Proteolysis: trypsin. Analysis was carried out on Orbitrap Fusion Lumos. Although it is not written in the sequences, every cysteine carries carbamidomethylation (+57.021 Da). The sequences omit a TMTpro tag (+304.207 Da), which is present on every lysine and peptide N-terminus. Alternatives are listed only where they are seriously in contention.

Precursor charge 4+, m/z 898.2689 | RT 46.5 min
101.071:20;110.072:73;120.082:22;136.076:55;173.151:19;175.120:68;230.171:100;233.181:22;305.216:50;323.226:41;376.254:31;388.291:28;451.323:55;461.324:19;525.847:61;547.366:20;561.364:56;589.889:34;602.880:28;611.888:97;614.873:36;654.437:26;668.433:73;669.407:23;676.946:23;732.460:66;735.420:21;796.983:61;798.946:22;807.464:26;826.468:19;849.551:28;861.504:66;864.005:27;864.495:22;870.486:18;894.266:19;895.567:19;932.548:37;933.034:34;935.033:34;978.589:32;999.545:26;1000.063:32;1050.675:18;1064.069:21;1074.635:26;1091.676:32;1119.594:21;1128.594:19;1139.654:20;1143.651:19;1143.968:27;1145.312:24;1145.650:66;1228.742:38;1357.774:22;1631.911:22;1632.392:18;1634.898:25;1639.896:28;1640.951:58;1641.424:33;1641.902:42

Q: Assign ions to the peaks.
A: 175.12 y1 +R, 849.55 y4 +ELK, 978.59 y5 +E, 1091.68 y6 +L, 1228.74 y7 +H, 614.87 y7(2+), 1357.77 y8 +E, 807.46 y10(2+) +QQ, 864.01 y11(2+) +I, 935.03 y13(2+) +AA, 999.55 y14(2+) +E, 1064.07 y15(2+) +E, 376.25 b1 +A, 461.32 b3(2+) +KL, 1050.68 b4 +E, 525.85 b4(2+), 561.36 b5(2+) +A, 611.89 b6(2+) +T, 668.43 b7(2+) +L, 732.46 b8(2+) +Q, 796.98 b9(2+) +E, 861.50 b10(2+) +E, 932.55 b12(2+) +AA, 798.95 y10-17(2+), 1119.59 y16-17(2+), 602.88 b6-18(2+), 101.07 Imm-Q, 110.07 Imm-H, 305.22 whole tag

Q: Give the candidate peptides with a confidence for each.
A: AKLEATLQEEAAIQQEHLEELKR
P(correct): 99%

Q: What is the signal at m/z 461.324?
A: m/z 461.324 is b3(2+): the first 3 residues (AKL), charge 2+.

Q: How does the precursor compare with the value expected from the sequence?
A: Calculated m/z 898.2647 implies an error of +4.7 ppm.

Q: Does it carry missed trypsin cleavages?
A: Yes, 2; the enzyme did not cut after K2 and K22.